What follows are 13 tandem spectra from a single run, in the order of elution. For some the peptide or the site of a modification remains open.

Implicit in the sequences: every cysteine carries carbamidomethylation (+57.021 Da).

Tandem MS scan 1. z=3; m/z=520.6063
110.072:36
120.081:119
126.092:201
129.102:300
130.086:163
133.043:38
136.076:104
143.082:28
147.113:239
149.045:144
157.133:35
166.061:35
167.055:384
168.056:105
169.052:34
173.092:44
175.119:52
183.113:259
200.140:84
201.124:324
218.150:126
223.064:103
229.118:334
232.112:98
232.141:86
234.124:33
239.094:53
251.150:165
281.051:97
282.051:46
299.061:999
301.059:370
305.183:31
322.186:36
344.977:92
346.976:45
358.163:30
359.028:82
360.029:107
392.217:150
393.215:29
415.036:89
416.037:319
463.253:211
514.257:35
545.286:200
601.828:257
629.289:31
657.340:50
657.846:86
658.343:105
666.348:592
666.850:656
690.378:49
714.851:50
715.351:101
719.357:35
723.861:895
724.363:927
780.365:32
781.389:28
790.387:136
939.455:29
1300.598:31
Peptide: LDELRDQGK[+42.0106]ASSAK
Confidence: confident, 99%
Other candidates: none
Precursor mass error: +1.3 ppm
From protein: Albumin (EGK_15803, G7MT40)
Organism: Macaca mulatta
Fragment matches: 126.092 -> imm K(ac)-NH3; 129.102 -> y1-H2O+; 130.086 -> y1-NH3+; 147.113 -> y1+; 200.140 -> y2-H2O+; 201.124 -> a2+; 218.150 -> y2+; 229.118 -> b2+; 305.183 -> y3+; 358.163 -> b3+; 392.217 -> y4+; 463.253 -> y5+; 545.286 -> y10++; 601.828 -> y11++; 657.340 -> y12-H2O++; 666.348 -> y12++; 666.850 -> y12++ M+1; 690.378 -> y7+; 714.851 -> y13-H2O++; 715.351 -> y13-NH3++; 723.861 -> y13++; 724.363 -> b6-H2O+

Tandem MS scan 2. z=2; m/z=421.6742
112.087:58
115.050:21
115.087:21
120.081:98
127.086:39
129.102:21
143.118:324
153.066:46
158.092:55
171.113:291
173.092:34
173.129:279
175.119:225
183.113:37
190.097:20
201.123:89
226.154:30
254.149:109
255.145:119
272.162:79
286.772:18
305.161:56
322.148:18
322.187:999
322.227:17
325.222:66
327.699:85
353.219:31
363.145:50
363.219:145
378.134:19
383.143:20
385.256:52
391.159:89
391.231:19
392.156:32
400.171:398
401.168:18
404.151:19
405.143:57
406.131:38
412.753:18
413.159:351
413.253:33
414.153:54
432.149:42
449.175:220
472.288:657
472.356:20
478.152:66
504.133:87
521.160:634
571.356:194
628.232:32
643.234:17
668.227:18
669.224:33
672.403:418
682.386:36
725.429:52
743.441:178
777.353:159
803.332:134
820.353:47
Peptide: no reliable match
Part of the spectrum fits: VATVSLPR/2 at m/z 421.76, with 171.113 -> b2+; 175.119 -> y1+; 272.162 -> b3+; 385.256 -> y3+; 472.288 -> y4+; 571.356 -> y5+; 672.403 -> y6+; 743.441 -> y7+

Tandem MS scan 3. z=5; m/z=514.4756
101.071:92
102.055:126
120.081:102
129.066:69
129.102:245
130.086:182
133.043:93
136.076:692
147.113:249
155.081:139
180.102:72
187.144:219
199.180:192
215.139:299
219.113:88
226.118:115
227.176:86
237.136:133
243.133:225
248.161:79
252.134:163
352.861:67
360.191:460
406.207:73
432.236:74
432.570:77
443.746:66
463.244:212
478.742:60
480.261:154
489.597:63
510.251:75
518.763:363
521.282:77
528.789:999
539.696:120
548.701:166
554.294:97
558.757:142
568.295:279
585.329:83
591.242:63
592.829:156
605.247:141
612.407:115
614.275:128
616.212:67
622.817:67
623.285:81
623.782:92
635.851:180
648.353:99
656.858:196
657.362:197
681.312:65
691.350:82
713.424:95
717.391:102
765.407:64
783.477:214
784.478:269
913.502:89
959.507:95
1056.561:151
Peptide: DKGQPREPQVYTLPPSREELTK
Confidence: fairly confident, 90%
Other candidates: none
Precursor mass error: +2.8 ppm
Fragment matches: 101.071 -> imm Q; 102.055 -> imm E; 129.102 -> y1-H2O+; 130.086 -> y1-NH3+; 136.076 -> imm Y; 147.113 -> y1+; 187.144 -> internal TL-CO; 215.139 -> internal TL; 226.118 -> b2-H2O+; 237.136 -> y4-NH3++; 243.133 -> internal EL; 248.161 -> y2+; 352.861 -> y9+++; 406.207 -> b7++; 480.261 -> y8++; 510.251 -> b9-NH3++; 518.763 -> b9++; 528.789 -> y9++; 554.294 -> y14+++; 568.295 -> b10++; 585.329 -> y10++; 635.851 -> y11++; 691.350 -> b12-H2O++; 717.391 -> y12++; 959.507 -> y8+; 1056.561 -> y9+

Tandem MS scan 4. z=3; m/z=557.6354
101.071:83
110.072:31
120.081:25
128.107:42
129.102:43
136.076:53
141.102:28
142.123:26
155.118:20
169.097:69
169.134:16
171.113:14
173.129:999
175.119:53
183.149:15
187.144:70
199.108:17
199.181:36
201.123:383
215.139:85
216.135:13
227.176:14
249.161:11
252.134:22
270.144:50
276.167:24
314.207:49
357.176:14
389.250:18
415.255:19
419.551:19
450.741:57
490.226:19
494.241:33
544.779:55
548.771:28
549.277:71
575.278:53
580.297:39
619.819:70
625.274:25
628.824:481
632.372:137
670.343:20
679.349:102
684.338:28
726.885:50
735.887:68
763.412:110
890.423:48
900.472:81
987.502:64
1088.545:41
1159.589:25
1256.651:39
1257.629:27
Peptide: TVLTPATSHMGSVTIR
Confidence: confident, 99%
Other candidates: none
Precursor mass error: +1.3 ppm
Fragment matches: 110.072 -> imm H; 141.102 -> internal PA-CO; 169.097 -> internal PA; 171.113 -> internal TP-CO; 173.129 -> a2+; 175.119 -> y1+; 187.144 -> internal LT-CO; 199.108 -> internal TP; 201.123 -> b2+; 215.139 -> internal LT; 252.134 -> internal TPA-H2O; 270.144 -> internal TPA; 314.207 -> b3+; 357.176 -> internal PATS; 389.250 -> y3+; 415.255 -> b4+; 450.741 -> y8++; 544.779 -> y10++; 548.771 -> b11++; 580.297 -> y11++; 619.819 -> y12-H2O++; 625.274 -> internal PATSHM; 628.824 -> y12++; 632.372 -> y6+; 670.343 -> y13-H2O++; 679.349 -> y13++; 726.885 -> y14-H2O++; 735.887 -> y14++; 763.412 -> y7+; 900.472 -> y8+; 987.502 -> y9+; 1088.545 -> y10+; 1159.589 -> y11+; 1256.651 -> y12+

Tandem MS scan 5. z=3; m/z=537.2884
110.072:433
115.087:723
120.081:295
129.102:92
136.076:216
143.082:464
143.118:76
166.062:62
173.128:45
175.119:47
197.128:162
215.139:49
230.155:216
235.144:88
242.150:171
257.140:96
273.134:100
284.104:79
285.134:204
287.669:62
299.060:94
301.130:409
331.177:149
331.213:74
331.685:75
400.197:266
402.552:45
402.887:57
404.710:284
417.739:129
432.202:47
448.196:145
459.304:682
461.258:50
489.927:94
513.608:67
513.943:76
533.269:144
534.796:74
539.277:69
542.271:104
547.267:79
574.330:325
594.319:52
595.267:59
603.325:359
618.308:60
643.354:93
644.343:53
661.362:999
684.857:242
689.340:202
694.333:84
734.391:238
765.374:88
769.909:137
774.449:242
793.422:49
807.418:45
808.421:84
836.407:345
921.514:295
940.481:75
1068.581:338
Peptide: AAVYHFFISDGVRK
Confidence: confident, 99%
Other candidates: none
Precursor mass error: +1.3 ppm
Fragment matches: 110.072 -> imm H; 115.087 -> a2+; 120.081 -> imm F; 129.102 -> y1-H2O+; 136.076 -> imm Y; 143.082 -> b2+; 230.155 -> y4++; 242.150 -> b3+; 257.140 -> internal HF-CO; 273.134 -> internal YH-CO; 285.134 -> internal HF; 287.669 -> y5++; 301.130 -> internal YH; 400.197 -> internal VYH; 432.202 -> internal HFF; 448.196 -> internal YHF; 459.304 -> y4+; 461.258 -> y8++; 489.927 -> y12+++; 513.608 -> y13+++; 513.943 -> y13+++ M+1; 534.796 -> y9++; 542.271 -> b5+; 547.267 -> internal VYHF; 574.330 -> y5+; 594.319 -> y10-H2O++; 595.267 -> internal YHFF; 603.325 -> y10++; 643.354 -> y6-H2O+; 661.362 -> y6+; 684.857 -> y11++; 689.340 -> b6+; 734.391 -> y12++; 769.909 -> y13++; 774.449 -> y7+; 836.407 -> b7+; 921.514 -> y8+; 1068.581 -> y9+

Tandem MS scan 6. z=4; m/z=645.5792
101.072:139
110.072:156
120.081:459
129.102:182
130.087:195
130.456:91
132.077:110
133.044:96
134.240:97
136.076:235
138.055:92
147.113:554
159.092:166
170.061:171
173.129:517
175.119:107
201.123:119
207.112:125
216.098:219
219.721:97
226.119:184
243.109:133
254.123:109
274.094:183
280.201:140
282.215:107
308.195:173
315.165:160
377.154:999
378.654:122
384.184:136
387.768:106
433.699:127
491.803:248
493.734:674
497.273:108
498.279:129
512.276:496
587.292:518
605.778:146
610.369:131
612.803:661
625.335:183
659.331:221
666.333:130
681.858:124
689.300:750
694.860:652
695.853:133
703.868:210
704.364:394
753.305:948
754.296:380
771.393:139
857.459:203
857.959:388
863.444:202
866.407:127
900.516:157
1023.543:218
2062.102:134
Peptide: RDHLHGPPLPQGTPPLLPM[+15.9949]SCSR
Confidence: fairly confident, 90%
Other candidates: none
Precursor mass error: -0.8 ppm
Fragment matches: 101.072 -> imm Q; 110.072 -> imm H; 133.044 -> imm C(cam); 175.119 -> y1+; 254.123 -> b2-H2O+; 308.195 -> internal PPL; 377.154 -> y6++; 433.699 -> y7++; 512.276 -> b9++; 587.292 -> y10++; 659.331 -> b5+; 666.333 -> y12++; 689.300 -> y6-CH4SO+; 694.860 -> b13-H2O++; 703.868 -> b13++; 753.305 -> y6+; 857.459 -> b16++; 857.959 -> b16++ M+1; 1023.543 -> b9+

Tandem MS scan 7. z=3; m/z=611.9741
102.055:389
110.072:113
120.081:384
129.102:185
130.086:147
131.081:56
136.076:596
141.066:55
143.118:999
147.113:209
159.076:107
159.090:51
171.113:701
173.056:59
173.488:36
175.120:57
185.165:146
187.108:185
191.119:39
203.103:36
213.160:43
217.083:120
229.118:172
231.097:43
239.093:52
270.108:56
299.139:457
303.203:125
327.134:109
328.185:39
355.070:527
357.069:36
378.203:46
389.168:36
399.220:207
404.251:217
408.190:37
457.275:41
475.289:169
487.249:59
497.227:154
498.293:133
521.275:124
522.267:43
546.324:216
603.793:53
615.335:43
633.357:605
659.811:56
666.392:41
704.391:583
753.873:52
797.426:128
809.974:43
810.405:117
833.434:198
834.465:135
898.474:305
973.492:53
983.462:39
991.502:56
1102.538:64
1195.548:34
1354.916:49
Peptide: AVLDVSEEGTEASAATGVK
Confidence: confident, 99%
Other candidates: none
Precursor mass error: +0.1 ppm
Fragment matches: 102.055 -> imm E; 129.102 -> y1-H2O+; 130.086 -> y1-NH3+; 131.081 -> internal GT-CO; 141.066 -> internal GT-H2O; 143.118 -> a2+; 147.113 -> y1+; 159.076 -> internal GT; 171.113 -> b2+; 185.165 -> internal VL-CO; 187.108 -> internal VS; 203.103 -> internal TE-CO; 213.160 -> internal VL; 217.083 -> internal SE; 229.118 -> internal LD; 231.097 -> internal TE; 303.203 -> y3+; 328.185 -> internal VLD; 389.168 -> internal TEAS; 399.220 -> b4+; 404.251 -> y4+; 457.275 -> y5-H2O+; 475.289 -> y5+; 487.249 -> y11-H2O++; 498.293 -> b5+; 546.324 -> y6+; 633.357 -> y7+; 659.811 -> y14-H2O++; 704.391 -> y8+; 833.434 -> y9+; 973.492 -> y11-H2O+; 983.462 -> b10-H2O+; 991.502 -> y11+; 1102.538 -> y12-H2O+

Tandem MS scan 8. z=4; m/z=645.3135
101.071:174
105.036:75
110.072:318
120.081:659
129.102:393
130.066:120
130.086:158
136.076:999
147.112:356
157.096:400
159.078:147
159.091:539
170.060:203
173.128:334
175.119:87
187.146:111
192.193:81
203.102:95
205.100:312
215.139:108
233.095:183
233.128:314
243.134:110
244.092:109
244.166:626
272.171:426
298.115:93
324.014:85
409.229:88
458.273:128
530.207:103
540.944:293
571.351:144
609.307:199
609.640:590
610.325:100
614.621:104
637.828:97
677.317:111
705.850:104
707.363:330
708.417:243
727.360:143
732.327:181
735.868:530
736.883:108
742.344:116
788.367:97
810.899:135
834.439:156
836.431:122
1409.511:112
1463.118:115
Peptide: TMEAQPYSTVGNSNNYLHLSVPR
Confidence: fairly confident, 90%
Other candidates: none
Precursor mass error: -1.3 ppm
Fragment matches: 101.071 -> imm Q; 110.072 -> imm H; 136.076 -> imm Y; 175.119 -> y1+; 205.100 -> a2+; 233.095 -> b2+; 272.171 -> y2+; 458.273 -> y4+; 571.351 -> y5+; 707.363 -> y12++; 708.417 -> y6+; 727.360 -> y13-NH3++; 735.868 -> y13++

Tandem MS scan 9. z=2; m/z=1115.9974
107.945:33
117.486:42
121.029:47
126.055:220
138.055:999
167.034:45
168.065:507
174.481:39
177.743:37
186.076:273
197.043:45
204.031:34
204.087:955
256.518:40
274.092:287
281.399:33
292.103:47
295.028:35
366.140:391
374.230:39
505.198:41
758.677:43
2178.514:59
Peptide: unidentified

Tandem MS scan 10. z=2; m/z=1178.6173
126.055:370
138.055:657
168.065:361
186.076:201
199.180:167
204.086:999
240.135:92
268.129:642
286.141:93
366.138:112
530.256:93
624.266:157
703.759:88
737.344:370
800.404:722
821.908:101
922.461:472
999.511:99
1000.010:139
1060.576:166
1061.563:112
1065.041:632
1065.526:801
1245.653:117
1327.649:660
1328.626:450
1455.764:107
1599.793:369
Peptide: unknown

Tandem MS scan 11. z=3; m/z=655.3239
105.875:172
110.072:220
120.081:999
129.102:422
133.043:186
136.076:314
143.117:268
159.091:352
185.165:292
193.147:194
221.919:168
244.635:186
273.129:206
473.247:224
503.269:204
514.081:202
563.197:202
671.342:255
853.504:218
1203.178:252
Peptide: no peptide assigned

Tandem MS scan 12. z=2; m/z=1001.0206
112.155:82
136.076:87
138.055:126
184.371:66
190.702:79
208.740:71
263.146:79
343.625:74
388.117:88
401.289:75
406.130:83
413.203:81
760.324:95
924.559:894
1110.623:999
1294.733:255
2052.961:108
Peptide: SLTEEM[+15.9949]ALGEPAAAAAALLR
Confidence: tentative, 60%
Other candidates: none
Fragment matches: 388.117 -> internal EEM[+15.9949]-H2O; 401.289 -> y3+; 406.130 -> internal EEM[+15.9949]; 413.203 -> b4-H2O+; 760.324 -> b7-H2O+; 924.559 -> y10+; 1110.623 -> y12+; 1294.733 -> y14+

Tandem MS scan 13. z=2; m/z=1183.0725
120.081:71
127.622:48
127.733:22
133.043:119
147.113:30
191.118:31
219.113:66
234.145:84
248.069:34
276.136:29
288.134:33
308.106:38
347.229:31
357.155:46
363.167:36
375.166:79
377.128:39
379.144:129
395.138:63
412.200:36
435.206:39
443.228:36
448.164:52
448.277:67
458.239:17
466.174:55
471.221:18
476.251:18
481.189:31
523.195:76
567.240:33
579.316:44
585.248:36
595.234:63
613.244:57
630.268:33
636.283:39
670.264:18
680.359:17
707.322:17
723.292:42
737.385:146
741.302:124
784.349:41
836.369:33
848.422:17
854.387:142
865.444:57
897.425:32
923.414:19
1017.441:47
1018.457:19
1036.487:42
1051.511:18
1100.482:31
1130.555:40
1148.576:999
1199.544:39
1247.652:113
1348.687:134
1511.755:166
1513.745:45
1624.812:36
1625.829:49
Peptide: AFCSFQIYTVPWQGTMTLSK
Confidence: confident, 99%
Other candidates: none
Precursor mass error: +0.9 ppm
Fragment matches: 120.081 -> imm F; 133.043 -> imm C(cam); 147.113 -> y1+; 191.118 -> a2+; 219.113 -> b2+; 234.145 -> y2+; 248.069 -> internal CS; 276.136 -> internal FQ; 308.106 -> internal FC; 347.229 -> y3+; 363.167 -> internal SFQ; 377.128 -> internal FCS-H2O; 379.144 -> b3+; 395.138 -> internal FCS; 412.200 -> internal PWQ; 448.164 -> b4-H2O+; 448.277 -> y4+; 466.174 -> b4+; 476.251 -> internal SFQI; 523.195 -> internal CSFQ; 579.316 -> y5+; 585.248 -> a5+; 595.234 -> b5-H2O+; 613.244 -> b5+; 680.359 -> y6+; 723.292 -> b6-H2O+; 737.385 -> y7+; 741.302 -> b6+; 836.369 -> b7-H2O+; 848.422 -> y8-NH3+; 854.387 -> b7+; 865.444 -> y8+; 1017.441 -> b8+; 1100.482 -> b9-H2O+; 1130.555 -> y10-H2O+; 1148.576 -> y10+; 1199.544 -> b10-H2O+; 1247.652 -> y11+; 1348.687 -> y12+; 1511.755 -> y13+

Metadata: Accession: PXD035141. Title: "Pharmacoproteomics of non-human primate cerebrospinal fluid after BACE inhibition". The sample derives from Macaca mulatta. Pharmacoproteomics of rhesus macaque cerebrospinal fluid after a single oral dose of the BACE inhibitor MBI-4 or vehicle, to find in vivo BACE1 substrates. CSF was sampled before dosing and at 12 and 24 h after dosing, with three animals per dose level. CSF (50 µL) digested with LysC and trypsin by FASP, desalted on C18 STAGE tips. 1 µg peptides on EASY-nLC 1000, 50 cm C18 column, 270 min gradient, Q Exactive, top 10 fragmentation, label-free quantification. Recorded for this sample: material: cerebrospinal fluid. enzyme=trypsin. Note that the data were acquired on Q Exactive with HCD fragmentation.